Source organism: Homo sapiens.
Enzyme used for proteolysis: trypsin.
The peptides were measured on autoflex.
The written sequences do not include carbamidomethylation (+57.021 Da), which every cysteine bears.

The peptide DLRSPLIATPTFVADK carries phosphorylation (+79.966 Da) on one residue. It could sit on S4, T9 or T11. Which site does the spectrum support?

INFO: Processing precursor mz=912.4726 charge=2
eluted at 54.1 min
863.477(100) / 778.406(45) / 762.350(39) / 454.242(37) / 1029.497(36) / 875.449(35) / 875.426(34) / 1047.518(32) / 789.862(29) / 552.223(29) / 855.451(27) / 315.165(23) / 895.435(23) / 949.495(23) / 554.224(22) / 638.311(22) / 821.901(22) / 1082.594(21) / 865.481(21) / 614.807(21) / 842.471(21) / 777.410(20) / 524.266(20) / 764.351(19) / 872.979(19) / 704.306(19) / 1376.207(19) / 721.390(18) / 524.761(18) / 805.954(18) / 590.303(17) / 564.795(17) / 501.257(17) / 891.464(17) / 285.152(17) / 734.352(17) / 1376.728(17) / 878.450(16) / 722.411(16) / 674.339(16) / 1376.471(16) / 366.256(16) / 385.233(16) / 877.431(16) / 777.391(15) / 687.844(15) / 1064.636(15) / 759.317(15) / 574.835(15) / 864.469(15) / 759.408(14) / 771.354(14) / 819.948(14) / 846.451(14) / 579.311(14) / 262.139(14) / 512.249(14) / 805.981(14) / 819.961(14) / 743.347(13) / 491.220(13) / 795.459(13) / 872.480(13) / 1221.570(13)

b6 at 762.350, y8 at 878.450 and y9 at 949.495 can be explained by S4 but not by T9. For b6 at 762.350, y9 at 949.495 and b9 at 1047.518, S4 gives a match and placement on T11 gives none. S4 carries the modification: DLRS[Phospho]PLIATPTFVADK.

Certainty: confident, 99%
Peak assignments: 262.139 [y2], 315.165 [y3-H2O], 454.242 [b4-H3PO4], 524.266 [b9++], 579.311 [y5], 687.844 [b12-H2O++], 734.352 [a6], 762.350 [b6], 777.410 [y7], 863.477 [precursor-H3PO4++], 878.450 [y8], 949.495 [y9], 1047.518 [b9]